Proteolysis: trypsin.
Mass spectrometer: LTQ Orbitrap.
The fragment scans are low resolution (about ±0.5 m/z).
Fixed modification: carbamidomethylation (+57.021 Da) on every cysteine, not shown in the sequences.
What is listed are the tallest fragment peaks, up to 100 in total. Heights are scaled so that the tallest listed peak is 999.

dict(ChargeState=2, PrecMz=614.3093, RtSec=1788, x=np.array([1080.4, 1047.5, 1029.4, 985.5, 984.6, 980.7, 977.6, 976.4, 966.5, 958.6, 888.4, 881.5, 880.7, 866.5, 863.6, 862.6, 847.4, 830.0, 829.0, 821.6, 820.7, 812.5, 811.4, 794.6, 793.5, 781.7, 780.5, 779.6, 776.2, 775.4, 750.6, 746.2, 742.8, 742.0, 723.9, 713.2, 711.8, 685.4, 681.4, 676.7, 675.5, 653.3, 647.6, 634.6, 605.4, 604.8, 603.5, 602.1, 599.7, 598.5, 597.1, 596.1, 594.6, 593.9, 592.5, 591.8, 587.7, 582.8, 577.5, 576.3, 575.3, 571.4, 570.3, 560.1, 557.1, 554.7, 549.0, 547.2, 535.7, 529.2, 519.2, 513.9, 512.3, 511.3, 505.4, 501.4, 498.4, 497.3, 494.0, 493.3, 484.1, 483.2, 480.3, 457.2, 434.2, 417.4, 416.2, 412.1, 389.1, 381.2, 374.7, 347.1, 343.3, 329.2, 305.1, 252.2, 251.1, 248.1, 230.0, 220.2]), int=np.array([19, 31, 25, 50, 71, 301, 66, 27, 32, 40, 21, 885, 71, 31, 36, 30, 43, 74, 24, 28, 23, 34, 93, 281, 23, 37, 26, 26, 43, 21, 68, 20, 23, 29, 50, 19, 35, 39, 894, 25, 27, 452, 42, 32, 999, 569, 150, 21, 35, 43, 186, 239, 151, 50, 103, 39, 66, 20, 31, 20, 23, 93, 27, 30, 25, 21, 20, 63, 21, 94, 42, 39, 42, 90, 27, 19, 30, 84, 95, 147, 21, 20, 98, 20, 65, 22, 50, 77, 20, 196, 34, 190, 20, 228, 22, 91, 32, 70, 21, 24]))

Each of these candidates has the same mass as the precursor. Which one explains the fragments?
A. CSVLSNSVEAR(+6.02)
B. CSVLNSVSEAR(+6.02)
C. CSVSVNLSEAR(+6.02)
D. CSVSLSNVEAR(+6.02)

Chosen: D (CSVSLSNVEAR(+6.02)). Ion matches (b and y): 12 for A, 9 for B, 12 for C and 16 for D.

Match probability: 99%
Peak assignments: precursor-H2O²⁺ at 605.4; y6 at 681.4; y8 at 881.5; y9 at 980.7; y7 at 794.6; b3-H2O at 329.2; y3 at 381.2; b3 at 347.1; y5 at 594.6; y4 at 480.3; b5-H2O at 529.2; y2 at 252.2; b2 at 248.1; b4 at 434.2; b4-H2O at 416.2; b8 at 847.4; b10 at 1047.5; b9 at 976.4; b10-H2O at 1029.4; a2 at 220.2; b2-H2O at 230.0